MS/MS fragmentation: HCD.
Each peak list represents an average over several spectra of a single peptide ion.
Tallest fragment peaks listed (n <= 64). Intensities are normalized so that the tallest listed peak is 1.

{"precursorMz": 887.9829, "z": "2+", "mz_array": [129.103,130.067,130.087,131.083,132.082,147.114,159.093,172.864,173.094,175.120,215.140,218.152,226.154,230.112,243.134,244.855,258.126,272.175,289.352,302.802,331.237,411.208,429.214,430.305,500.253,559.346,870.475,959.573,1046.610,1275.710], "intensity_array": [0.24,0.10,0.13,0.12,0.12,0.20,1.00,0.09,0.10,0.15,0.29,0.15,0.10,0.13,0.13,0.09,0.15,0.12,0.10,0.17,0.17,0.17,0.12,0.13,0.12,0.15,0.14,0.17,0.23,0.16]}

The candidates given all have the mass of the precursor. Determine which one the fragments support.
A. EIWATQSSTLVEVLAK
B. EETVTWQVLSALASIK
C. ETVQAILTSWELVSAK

Chosen: A (EIWATQSSTLVEVLAK).

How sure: secure
Fragment assignments: 129.103 -> y1-18 | 130.087 -> y1-17 | 147.114 -> y1 | 159.093 -> W immonium | 173.094 -> AT internal | 215.140 -> a2 | 218.152 -> y2 | 230.112 -> TQ internal | 243.134 -> b2 | 258.126 -> WA internal | 331.237 -> y3 | 411.208 -> b3-18 | 429.214 -> b3 | 430.305 -> y4 | 500.253 -> b4 | 559.346 -> y5 | 959.573 -> y9 | 1046.610 -> y10 | 1275.710 -> y12